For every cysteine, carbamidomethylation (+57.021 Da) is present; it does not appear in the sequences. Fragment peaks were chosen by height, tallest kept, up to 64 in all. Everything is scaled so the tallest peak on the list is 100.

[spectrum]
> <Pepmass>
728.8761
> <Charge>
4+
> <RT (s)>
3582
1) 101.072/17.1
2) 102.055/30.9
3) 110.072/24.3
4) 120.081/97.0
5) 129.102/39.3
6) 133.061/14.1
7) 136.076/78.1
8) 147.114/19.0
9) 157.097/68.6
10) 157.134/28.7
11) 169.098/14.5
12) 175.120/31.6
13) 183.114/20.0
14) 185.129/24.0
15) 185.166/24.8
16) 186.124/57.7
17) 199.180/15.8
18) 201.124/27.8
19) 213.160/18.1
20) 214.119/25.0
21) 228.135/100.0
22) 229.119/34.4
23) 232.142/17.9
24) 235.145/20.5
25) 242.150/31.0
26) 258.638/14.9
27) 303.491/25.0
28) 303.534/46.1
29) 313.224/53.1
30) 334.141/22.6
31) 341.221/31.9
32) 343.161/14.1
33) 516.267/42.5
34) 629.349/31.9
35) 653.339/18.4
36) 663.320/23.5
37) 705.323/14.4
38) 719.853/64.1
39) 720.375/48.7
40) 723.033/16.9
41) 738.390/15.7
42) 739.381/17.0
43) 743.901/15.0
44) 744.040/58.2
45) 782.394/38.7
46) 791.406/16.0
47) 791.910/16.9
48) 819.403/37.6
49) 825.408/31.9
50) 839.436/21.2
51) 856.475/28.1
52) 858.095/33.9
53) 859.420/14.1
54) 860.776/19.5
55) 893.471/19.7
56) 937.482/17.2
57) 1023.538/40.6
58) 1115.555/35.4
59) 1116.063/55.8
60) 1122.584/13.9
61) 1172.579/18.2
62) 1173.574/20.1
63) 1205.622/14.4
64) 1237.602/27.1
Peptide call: VGAIVENPEMYKYLTGYQNLIHFGR
Conf.: 99%
Mods: none
Calculated mass: 2911.4691 Da
Share of listed intensity explained: 62%
Observed mass: 2911.475 Da
Order not shown by the fragments: V1-G2, V5-E6, P8-K12, Y13-L14, T15-Q18, N19-L20, H22-F23
Fragment assignments:
175.12: y1
232.14: y2
516.27: y4
258.64: y4++
629.35: y5
856.48: y7
653.34: y11++
791.41: y13++
1115.56: y18++
744.04: y18+++
1172.58: y19++
858.10: y21+++
157.10: b2
228.14: b3
341.22: b4
839.44: y7-NH3
782.39: y13-H2O++
129.10: a2
313.22: a4
157.13: internal-AI-CO
185.13: internal-AI
185.17: internal-IV-CO
201.12: internal-VE-CO
213.16: internal-IV
229.12: internal-VE
242.15: internal-GAI
343.16: internal-VEN
101.07: immonium Q
102.06: immonium E
110.07: immonium H
120.08: immonium F
136.08: immonium Y
791.91: y13++ 13C
1116.06: y18++ 13C

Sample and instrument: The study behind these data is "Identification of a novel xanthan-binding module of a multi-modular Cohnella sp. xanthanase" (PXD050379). Taxon: Cohnella sp. Culture supernatants in LDS buffer, short NuPAGE run, in-gel trypsin digestion; nanoLC C18 110 min gradient on Q Exactive HF-X, positive DDA HCD; MaxQuant LFQ. The sample: strain: 56 VKM B-36720; genome: JAZDQE000000000; material: culture supernatant (secretome); extract: in-gel tryptic digest. Protein cleavage by trypsin. The peptide ions were fragmented by HCD.